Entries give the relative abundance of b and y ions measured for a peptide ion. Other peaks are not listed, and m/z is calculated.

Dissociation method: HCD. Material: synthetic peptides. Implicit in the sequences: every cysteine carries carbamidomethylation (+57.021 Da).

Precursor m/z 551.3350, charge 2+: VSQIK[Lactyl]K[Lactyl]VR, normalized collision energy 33
pico 175.119 intens. 337 [y1]
pico 187.108 intens. 135 [b2]
pico 274.187 intens. 188 [y2]
pico 315.166 intens. 100 [b3]
pico 337.713 intens. 84 [y4++]
pico 394.255 intens. 88 [y5++]
pico 428.250 intens. 31 [b4]
pico 458.285 intens. 52 [y6++]
pico 474.303 intens. 499 [y3]
pico 501.801 intens. 47 [y7++]
pico 674.420 intens. 999 [y4]
pico 787.504 intens. 896 [y5]
pico 828.483 intens. 24 [b6]
pico 915.562 intens. 401 [y6]
pico 1002.594 intens. 395 [y7]

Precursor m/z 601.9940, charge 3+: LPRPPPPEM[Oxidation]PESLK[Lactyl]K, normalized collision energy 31
pico 147.113 intens. 185 [y1]
pico 174.118 intens. 17 [y2++]
pico 211.144 intens. 70 [b2]
pico 232.653 intens. 202 [b4++]
pico 281.179 intens. 440 [b5++]
pico 329.705 intens. 269 [b6++]
pico 347.229 intens. 131 [y2]
pico 367.245 intens. 128 [b3]
pico 378.232 intens. 76 [b7++]
pico 387.224 intens. 392 [y6++]
pico 442.753 intens. 204 [b8++]
pico 460.313 intens. 38 [y3]
pico 460.742 intens. 80 [y7++]
pico 464.298 intens. 93 [b4]
pico 516.271 intens. 202 [b9++]
pico 547.345 intens. 157 [y4]
pico 561.351 intens. 29 [b5]
pico 573.789 intens. 6 [y9++]
pico 658.404 intens. 60 [b6]
pico 670.842 intens. 11 [y11++]
pico 676.388 intens. 172 [y5]
pico 719.368 intens. 43 [y12++]
pico 729.376 intens. 61 [b13++]
pico 773.440 intens. 999 [y6]
pico 797.419 intens. 43 [y13++]
pico 845.945 intens. 115 [y14++]
pico 884.499 intens. 377 [b8]
pico 920.476 intens. 109 [y7]
pico 1031.534 intens. 96 [b9]
pico 1049.518 intens. 41 [y8]
pico 1146.571 intens. 105 [y9]
pico 1243.624 intens. 31 [y10]

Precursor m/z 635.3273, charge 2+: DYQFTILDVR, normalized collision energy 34
pico 175.119 intens. 498 [y1]
pico 274.187 intens. 999 [y2]
pico 279.098 intens. 197 [b2]
pico 389.214 intens. 122 [y3]
pico 407.156 intens. 133 [b3]
pico 502.298 intens. 245 [y4]
pico 615.382 intens. 149 [y5]
pico 716.430 intens. 517 [y6]
pico 863.499 intens. 784 [y7]
pico 991.557 intens. 239 [y8]

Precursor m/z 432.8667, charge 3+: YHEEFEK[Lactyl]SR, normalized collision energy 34
pico 175.119 intens. 382 [y1]
pico 231.637 intens. 55 [y3++]
pico 262.151 intens. 799 [y2]
pico 280.111 intens. 9 [b4++]
pico 301.130 intens. 910 [b2]
pico 430.172 intens. 580 [b3]
pico 434.214 intens. 29 [y6++]
pico 462.267 intens. 999 [y3]
pico 559.215 intens. 375 [b4]
pico 591.310 intens. 407 [y4]
pico 706.283 intens. 100 [b5]
pico 738.378 intens. 33 [y5]
pico 835.326 intens. 26 [b6]
pico 867.421 intens. 3 [y6]
pico 996.463 intens. 5 [y7]

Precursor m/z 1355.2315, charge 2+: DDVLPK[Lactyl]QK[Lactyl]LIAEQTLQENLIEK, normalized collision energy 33
pico 147.113 intens. 327 [y1]
pico 231.061 intens. 848 [b2]
pico 276.155 intens. 390 [y2]
pico 330.130 intens. 999 [b3]
pico 616.366 intens. 396 [y5]
pico 745.409 intens. 424 [y6]
pico 873.468 intens. 743 [y7]
pico 986.552 intens. 785 [y8]
pico 1087.599 intens. 667 [y9]
pico 1415.738 intens. 826 [y12]

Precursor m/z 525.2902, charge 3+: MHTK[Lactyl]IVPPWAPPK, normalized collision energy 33
pico 147.113 intens. 817 [y1]
pico 244.166 intens. 396 [y2]
pico 269.107 intens. 222 [b2]
pico 341.218 intens. 999 [y3]
pico 370.154 intens. 114 [b3]
pico 396.724 intens. 298 [y7++]
pico 412.255 intens. 175 [y4]
pico 570.270 intens. 796 [b4]
pico 683.354 intens. 373 [b5]
pico 695.388 intens. 264 [y6]
pico 792.440 intens. 564 [y7]

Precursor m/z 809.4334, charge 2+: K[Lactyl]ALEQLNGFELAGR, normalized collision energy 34
pico 175.119 intens. 172 [y1]
pico 232.140 intens. 233 [y2]
pico 272.160 intens. 906 [b2]
pico 303.178 intens. 265 [y3]
pico 385.245 intens. 999 [b3]
pico 416.262 intens. 274 [y4]
pico 432.222 intens. 15 [y8++]
pico 514.287 intens. 155 [b4]
pico 545.304 intens. 203 [y5]
pico 642.346 intens. 78 [b5]
pico 692.373 intens. 110 [y6]
pico 749.394 intens. 501 [y7]
pico 755.430 intens. 46 [b6]
pico 863.437 intens. 955 [y8]
pico 926.494 intens. 17 [b8]
pico 976.521 intens. 826 [y9]
pico 1104.580 intens. 712 [y10]
pico 1233.622 intens. 796 [y11]
pico 1346.706 intens. 732 [y12]
pico 1417.743 intens. 253 [y13]

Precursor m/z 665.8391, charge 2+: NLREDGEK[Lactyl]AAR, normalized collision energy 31
pico 175.119 intens. 999 [y1]
pico 228.134 intens. 190 [b2]
pico 246.156 intens. 61 [y2]
pico 317.193 intens. 43 [y3]
pico 384.235 intens. 117 [b3]
pico 407.688 intens. 12 [b7++]
pico 507.746 intens. 118 [b8++]
pico 513.278 intens. 86 [b4]
pico 517.309 intens. 344 [y4]
pico 543.265 intens. 105 [b9++]
pico 552.276 intens. 84 [y9++]
pico 578.783 intens. 42 [b10++]
pico 608.818 intens. 45 [y10++]
pico 628.305 intens. 728 [b5]
pico 646.352 intens. 13 [y5]
pico 703.373 intens. 739 [y6]
pico 814.369 intens. 182 [b7]
pico 818.400 intens. 286 [y7]
pico 947.443 intens. 409 [y8]
pico 1014.485 intens. 105 [b8]
pico 1085.522 intens. 134 [b9]
pico 1103.544 intens. 4 [y9]
pico 1156.559 intens. 212 [b10]

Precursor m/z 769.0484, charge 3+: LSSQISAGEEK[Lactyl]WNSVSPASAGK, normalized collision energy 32
pico 138.089 intens. 22 [y3++]
pico 147.113 intens. 342 [y1]
pico 201.123 intens. 282 [b2]
pico 204.134 intens. 196 [y2]
pico 265.650 intens. 58 [y6++]
pico 275.171 intens. 176 [y3]
pico 288.155 intens. 79 [b3]
pico 362.203 intens. 229 [y4]
pico 416.214 intens. 166 [b4]
pico 433.241 intens. 102 [y5]
pico 529.298 intens. 239 [b5]
pico 530.293 intens. 656 [y6]
pico 552.278 intens. 170 [y11++]
pico 616.330 intens. 102 [b6]
pico 617.325 intens. 999 [y7]
pico 652.336 intens. 35 [y12++]
pico 687.367 intens. 108 [b7]
pico 716.394 intens. 236 [y8]
pico 744.389 intens. 22 [b8]
pico 781.378 intens. 5 [y14++]
pico 795.376 intens. 34 [b14++]
pico 803.426 intens. 486 [y9]
pico 809.889 intens. 21 [y15++]
pico 873.431 intens. 46 [b9]
pico 917.469 intens. 698 [y10]
pico 945.466 intens. 15 [y18++]
pico 1002.474 intens. 80 [b10]
pico 1009.495 intens. 33 [y19++]
pico 1053.011 intens. 39 [y20++]
pico 1103.548 intens. 196 [y11]
pico 1202.590 intens. 39 [b11]
pico 1303.664 intens. 20 [y12]
pico 1432.707 intens. 9 [y13]

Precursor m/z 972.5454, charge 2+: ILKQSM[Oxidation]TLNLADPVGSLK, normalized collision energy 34
pico 147.113 intens. 404 [y1]
pico 260.197 intens. 252 [y2]
pico 347.229 intens. 84 [y3]
pico 404.250 intens. 999 [y4]
pico 503.319 intens. 276 [y5]
pico 786.436 intens. 92 [y8]
pico 899.520 intens. 89 [y9]
pico 931.528 intens. 288 [b8]

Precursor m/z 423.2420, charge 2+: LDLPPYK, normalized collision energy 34
pico 147.113 intens. 222 [y1]
pico 229.118 intens. 270 [b2]
pico 310.176 intens. 108 [y2]
pico 407.229 intens. 397 [y3]
pico 504.282 intens. 999 [y4]
pico 617.366 intens. 102 [y5]
pico 732.393 intens. 122 [y6]

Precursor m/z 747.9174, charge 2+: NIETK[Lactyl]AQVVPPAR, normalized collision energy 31
pico 175.119 intens. 234 [y1]
pico 228.134 intens. 247 [b2]
pico 246.156 intens. 14 [y2]
pico 343.209 intens. 152 [y3]
pico 357.177 intens. 136 [b3]
pico 440.262 intens. 999 [y4]
pico 458.225 intens. 99 [b4]
pico 539.330 intens. 222 [y5]
pico 634.354 intens. 17 [y11++]
pico 638.398 intens. 53 [y6]
pico 658.341 intens. 45 [b5]
pico 729.378 intens. 34 [b6]
pico 766.457 intens. 204 [y7]
pico 837.494 intens. 211 [y8]
pico 857.436 intens. 24 [b7]
pico 956.505 intens. 107 [b8]
pico 1037.610 intens. 126 [y9]
pico 1055.573 intens. 11 [b9]
pico 1138.658 intens. 87 [y10]
pico 1249.679 intens. 18 [b11]
pico 1267.700 intens. 139 [y11]